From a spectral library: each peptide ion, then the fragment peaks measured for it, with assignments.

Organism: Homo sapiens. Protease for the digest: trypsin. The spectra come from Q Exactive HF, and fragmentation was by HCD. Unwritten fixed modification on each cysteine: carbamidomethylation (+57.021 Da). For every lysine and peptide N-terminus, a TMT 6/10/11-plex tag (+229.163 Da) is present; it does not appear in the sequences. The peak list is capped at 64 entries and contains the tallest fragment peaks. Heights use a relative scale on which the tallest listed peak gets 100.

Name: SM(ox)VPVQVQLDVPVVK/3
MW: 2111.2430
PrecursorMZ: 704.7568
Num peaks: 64
110.07 9
117.10 4
120.08 9
136.08 6
169.13 46 VP-CO internal
175.12 4
183.11 7
185.13 4
197.13 30 VP internal
200.14 4 VQ-CO internal
211.11 6
214.15 7 QL-CO internal
225.12 6
228.13 16 VQ internal
230.17 39 intact tag
230.18 9
242.15 4 QL internal
248.18 6
268.16 5
282.16 4
317.20 5 b1
325.19 27 PVQ internal
330.68 13
336.24 5 y4++
338.18 5
339.17 14
340.15 7
357.18 10 QLD internal
366.22 7
376.28 62 y1
380.22 12
388.73 4
400.24 10 b2-CH4SO
424.26 4 VPVQ internal
444.25 4
464.24 27 b2
471.31 9
475.34 62 y2
493.78 6
499.31 23 b3-CH4SO
535.31 25 a3
562.30 4
563.31 95 b3
574.41 16 y3
657.34 6
660.36 4 b4
667.43 4
670.46 5
671.47 100 y4
695.43 14 b5-CH4SO
731.43 9 a5
759.43 41 b5
770.53 6 y5
788.38 5
795.49 4
823.49 20 b6-CH4SO
859.42 9
859.49 6 a6
885.56 8 y6
887.49 50 b6
922.55 5 b7-CH4SO
986.55 11 b7
998.64 4 y7
1249.69 4
Conf.: very high

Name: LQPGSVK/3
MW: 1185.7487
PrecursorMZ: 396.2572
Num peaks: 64
110.07 8
120.08 20
120.10 10
122.08 6
122.10 9
124.08 5
138.11 3
141.10 7
155.08 7 PG internal
159.11 8
167.10 7
173.15 5
176.16 5
176.17 3
183.15 8
185.13 42
186.15 4
188.16 6
191.12 4
198.12 3
211.14 3
221.96 3
222.16 3
224.10 4 PGS-H2O internal
229.17 5
230.17 92 intact tag
230.18 20
236.16 3
242.11 4 PGS internal
248.18 6
288.20 5
298.21 4
315.26 31 a1
323.23 5
331.25 5
342.25 4
342.27 3
343.25 79 b1
349.25 4
359.25 3 y1-NH3
359.72 4
360.28 33
375.27 4
376.28 100 y1
377.24 10
414.29 8
415.77 8
420.29 3
443.32 19 a2
454.29 10 b2-NH3
470.31 3
471.31 85 b2
475.34 22 y2
515.34 3
515.83 3
543.33 9
562.38 19 y3
601.39 13 y4-H2O
608.36 7 b4-NH3
619.40 13 y4
625.39 11 b4
633.29 4
684.42 4
694.41 5 b5-H2O
Conf.: very high

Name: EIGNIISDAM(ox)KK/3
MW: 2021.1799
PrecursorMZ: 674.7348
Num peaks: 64
110.07 11
172.07 4
173.15 8
175.16 4
176.16 7
186.15 5
188.16 8
208.04 10
230.17 100 intact tag
230.18 7
248.18 20
248.19 6
273.21 14
285.16 10 IGN internal
287.19 3
287.23 3
301.24 14
331.22 21 a1
359.21 51 b1
367.27 7 y2++
376.28 27 y1
377.24 4
394.77 3
400.28 12
408.79 5
430.29 4
444.31 39 y4-CH4SO++
447.31 5
472.30 19 b2
473.33 15
476.31 6 y4++
529.32 17 b3
545.34 4
601.88 4
602.38 4
615.37 10 a4
643.36 57 b4
653.40 41 prec-CH4SO+++
659.44 4
728.45 15 a5
729.48 5
730.48 12
732.49 7
733.53 6 y2
743.95 8
756.45 30 b5
800.49 4
816.57 6 y3-CH4SO
822.47 6
865.02 6
869.53 11 b6
876.51 6
887.61 10 y4-CH4SO
892.03 4
892.52 5
900.54 8
901.03 23
932.54 8
1002.64 4 y5-CH4SO
1045.62 4
1071.59 20 b8
1089.67 15 y6-CH4SO
1202.75 10 y7-CH4SO
1643.94 5
Conf.: very high

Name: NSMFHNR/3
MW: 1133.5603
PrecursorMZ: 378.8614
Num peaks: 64
110.07 100 Imm-H
112.09 8 Imm-R-NH3
115.09 4
116.07 6
120.08 92 Imm-F
157.07 4
158.09 11 y1-NH3
166.06 5
170.12 4
170.61 4
173.15 5
175.12 46 y1
176.16 5
188.16 4
193.12 6
195.00 6
207.09 4
207.12 4
208.20 4
212.10 4
212.12 4
213.61 17 y3++
213.64 4
215.63 7
230.17 57 intact tag
230.18 4
235.08 5
238.08 4
247.20 5
248.18 28
252.11 14 HN internal
255.11 8
257.14 5 FH-CO internal
268.11 7
270.12 3
272.14 26 y2-NH3
273.21 7
285.13 20 FH internal
289.16 34 y2
316.22 11 a1
344.21 59 b1
346.71 17
367.23 5
374.16 5
376.28 16
391.18 4
392.17 4
401.23 4
403.25 57 a2
409.19 11 y3-NH3
413.23 12 b2-H2O
424.25 5
426.22 41 y3
430.24 4
431.25 97 b2
447.31 6
474.29 12
534.29 19 a3
544.28 4 b3-H2O
556.26 4 y4-NH3
562.29 22 b3
573.29 22 y4
681.36 5 a4
709.35 4 b4
Conf.: very high

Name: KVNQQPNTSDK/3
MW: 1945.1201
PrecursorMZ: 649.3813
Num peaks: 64
167.08 6
173.15 5
176.16 7
188.16 8
208.31 12
208.32 5
208.33 4
212.10 16 PN internal
230.17 100 intact tag
247.20 6
280.22 20
294.22 12 b1++
313.24 5
329.75 18
343.75 10 b2++
375.27 5
376.28 85 y1
386.78 9
400.77 36 b3++
409.29 28
429.30 7
432.31 4
450.81 72
456.81 5
464.80 56 b4++
473.32 69
491.30 24 y2
506.32 11
514.33 5
514.83 54
515.21 5 PNTSD internal
520.32 7 b5-NH3++
528.83 48 b5++
559.43 7 a1
578.34 34 y3
587.43 21 b1
589.38 4
632.38 7
643.71 9 prec-NH3+++
679.38 33 y4
686.50 8 b2
773.48 5
776.40 9 y5-NH3
787.50 5
788.50 7
790.51 7
793.43 20 y5
800.54 18 b3
804.39 4
817.57 9
872.47 5 y6-H2O
873.45 6 y6-NH3
886.49 6
888.00 5
890.48 65 y6
895.00 5
899.53 11
900.60 10 a4
901.54 6
928.60 25 b4
945.62 11
1001.51 7 y7-NH3
1028.66 10 a5
1056.66 17 b5
Conf.: very high

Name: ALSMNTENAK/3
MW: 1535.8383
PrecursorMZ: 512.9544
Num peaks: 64
110.07 45
120.08 10
124.04 4
136.08 9
153.07 8
158.09 7
159.09 4
171.08 4
173.15 7
175.12 13
176.16 4
176.17 4
181.06 6
185.13 5
186.15 7
188.17 5
198.09 12 NT-H2O internal
199.07 4
203.10 5
209.08 6
216.10 4 NT internal
226.08 4
230.17 100 intact tag
230.18 27
248.18 23
248.19 12
252.10 4
273.21 13 a1
301.21 40 b1
301.24 5
313.24 6
329.24 17
372.28 5
376.28 74 y1
384.30 10
386.30 9 a2
400.28 30
414.29 51 b2
415.23 4
447.31 38 y2
448.28 5
456.34 4
473.33 17 a3
483.31 28 b3-H2O
485.36 5
495.31 14
495.33 5
501.32 90 b3
527.38 5
531.28 11
544.33 14 y3-NH3
553.26 4
561.36 43 y3
584.40 5
604.37 12 a4
614.35 12 b4-H2O
632.36 33 b4
649.39 4
672.39 4 y4-H2O
690.40 7 y4
718.41 6 a5
746.41 28 b5
829.44 9 b6-H2O
867.56 11
Conf.: very high